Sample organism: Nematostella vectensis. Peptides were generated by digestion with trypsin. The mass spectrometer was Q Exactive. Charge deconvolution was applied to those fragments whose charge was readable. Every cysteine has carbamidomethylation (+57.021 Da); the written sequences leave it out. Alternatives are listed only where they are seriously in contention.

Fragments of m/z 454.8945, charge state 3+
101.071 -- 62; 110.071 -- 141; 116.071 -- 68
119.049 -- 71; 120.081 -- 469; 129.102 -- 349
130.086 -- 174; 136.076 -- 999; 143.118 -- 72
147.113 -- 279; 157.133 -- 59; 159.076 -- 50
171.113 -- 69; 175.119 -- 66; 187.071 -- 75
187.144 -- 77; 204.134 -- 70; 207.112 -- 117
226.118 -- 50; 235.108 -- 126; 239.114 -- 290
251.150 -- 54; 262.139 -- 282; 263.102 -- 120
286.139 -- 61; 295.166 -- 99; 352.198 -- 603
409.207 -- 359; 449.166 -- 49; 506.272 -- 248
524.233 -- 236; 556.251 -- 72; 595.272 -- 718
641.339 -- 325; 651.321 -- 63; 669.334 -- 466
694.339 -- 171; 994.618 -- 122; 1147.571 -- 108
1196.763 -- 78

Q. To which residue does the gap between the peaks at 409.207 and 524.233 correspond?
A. The interval measures 115.026 and matches aspartate (D), residue mass 115.027.

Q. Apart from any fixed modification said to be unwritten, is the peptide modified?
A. No reportable modification.

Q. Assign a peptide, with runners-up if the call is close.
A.
  THLPGYVADFDK (firm)

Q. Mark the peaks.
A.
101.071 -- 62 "none"; 110.071 -- 141 "imm(H)"; 116.071 -- 68 "none"
119.049 -- 71 "none"; 120.081 -- 469 "imm(F)"; 129.102 -- 349 "y1-H2O"
130.086 -- 174 "y1-NH3"; 136.076 -- 999 "imm(Y)"; 143.118 -- 72 "internal-VA-CO"
147.113 -- 279 "y1"; 157.133 -- 59 "none"; 159.076 -- 50 "internal-AD-CO"
171.113 -- 69 "internal-VA"; 175.119 -- 66 "none"; 187.071 -- 75 "internal-AD"
187.144 -- 77 "none"; 204.134 -- 70 "none"; 207.112 -- 117 "none"
226.118 -- 50 "none"; 235.108 -- 126 "internal-DF-CO"; 239.114 -- 290 "b2"
251.150 -- 54 "internal-HL"; 262.139 -- 282 "y2"; 263.102 -- 120 "internal-DF"
286.139 -- 61 "internal-VAD"; 295.166 -- 99 "none"; 352.198 -- 603 "b3"
409.207 -- 359 "y3"; 449.166 -- 49 "internal-ADFD"; 506.272 -- 248 "b5"
524.233 -- 236 "y4"; 556.251 -- 72 "none"; 595.272 -- 718 "y5"
641.339 -- 325 "a6"; 651.321 -- 63 "b6-H2O"; 669.334 -- 466 "b6"
694.339 -- 171 "y6"; 994.618 -- 122 "none"; 1147.571 -- 108 "none"
1196.763 -- 78 "none"

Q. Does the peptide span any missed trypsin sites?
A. None.

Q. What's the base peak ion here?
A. The ion at m/z 136.076 is imm(Y), corresponding to the immonium ion of tyrosine.